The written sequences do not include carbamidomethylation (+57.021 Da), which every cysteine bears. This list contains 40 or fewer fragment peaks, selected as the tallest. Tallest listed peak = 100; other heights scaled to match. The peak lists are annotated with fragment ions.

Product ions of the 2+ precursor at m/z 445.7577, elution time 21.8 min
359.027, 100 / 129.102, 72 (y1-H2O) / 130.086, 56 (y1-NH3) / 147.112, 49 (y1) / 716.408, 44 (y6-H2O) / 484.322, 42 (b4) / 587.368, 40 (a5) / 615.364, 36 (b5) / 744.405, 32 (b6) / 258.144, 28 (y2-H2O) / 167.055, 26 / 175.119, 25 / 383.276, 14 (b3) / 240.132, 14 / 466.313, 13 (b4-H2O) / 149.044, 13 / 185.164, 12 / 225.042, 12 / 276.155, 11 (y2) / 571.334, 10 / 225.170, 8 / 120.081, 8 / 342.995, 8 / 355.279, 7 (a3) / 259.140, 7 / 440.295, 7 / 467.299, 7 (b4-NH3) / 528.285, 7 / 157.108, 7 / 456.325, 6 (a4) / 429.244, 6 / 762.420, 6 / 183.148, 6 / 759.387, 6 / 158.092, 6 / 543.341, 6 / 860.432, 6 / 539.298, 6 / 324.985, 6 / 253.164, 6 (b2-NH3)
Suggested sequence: RLITMEK, probability 99%
Precursor mass error: -5.2 ppm
Explained intensity: 59%
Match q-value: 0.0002
Organism: Mus musculus
Residues the ladder does not order: R1-I3

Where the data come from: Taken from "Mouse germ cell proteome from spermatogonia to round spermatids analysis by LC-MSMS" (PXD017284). Derived from Mus musculus. Experimental condition: material: male germ cells; fraction: fraction 4. Proteolysis was carried out with trypsin. The measurements used Q Exactive HF as the mass spectrometer and HCD for fragmentation.